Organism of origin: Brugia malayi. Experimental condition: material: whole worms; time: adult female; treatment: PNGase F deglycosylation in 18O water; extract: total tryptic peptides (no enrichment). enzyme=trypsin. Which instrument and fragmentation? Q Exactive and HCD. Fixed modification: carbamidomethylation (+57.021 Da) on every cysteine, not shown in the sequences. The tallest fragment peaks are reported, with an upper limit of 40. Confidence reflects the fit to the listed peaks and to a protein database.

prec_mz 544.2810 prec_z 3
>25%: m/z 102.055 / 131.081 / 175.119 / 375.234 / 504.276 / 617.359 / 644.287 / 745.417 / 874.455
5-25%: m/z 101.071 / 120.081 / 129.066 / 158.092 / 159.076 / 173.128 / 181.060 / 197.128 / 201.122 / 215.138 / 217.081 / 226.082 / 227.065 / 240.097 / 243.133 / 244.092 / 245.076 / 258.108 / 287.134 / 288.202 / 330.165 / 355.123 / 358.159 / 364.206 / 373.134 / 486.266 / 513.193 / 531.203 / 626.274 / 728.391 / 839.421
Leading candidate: SAQDELLEQIESLR 99%
Chemical formula: C68H115N19O27
Monoisotopic mass: 1629.8210 Da
Mass error: +0.1 ppm
Matched intensity: 90%
Cleavages seen: 11 of 13
Order not shown by the fragments: S1-A2, D4-E5
Annotated peaks: 101.071 = imm. Q, 102.055 = imm. E, 131.081 = a2, 158.092 = y1-NH3, 159.076 = b2, 173.128 = internal SL-CO, 175.119 = y1, 201.122 = internal SL, 215.138 = internal EL-CO, 217.081 = internal ES, 227.065 = internal DE-H2O, 240.097 = internal EQ-H2O, 243.133 = internal EL, 244.092 = internal QD, 245.076 = internal DE, 258.108 = internal EQ, 287.134 = b3, 288.202 = y2, 330.165 = internal IES, 355.123 = internal QDE-H2O, 358.159 = internal DEL, 364.206 = y6-H2O²⁺, 373.134 = internal QDE, 375.234 = y3, 486.266 = y4-H2O, 504.276 = y4, 513.193 = b5-H2O, 531.203 = b5, 617.359 = y5, 626.274 = b6-H2O, 644.287 = b6, 728.391 = y6-NH3, 745.417 = y6, 874.455 = y7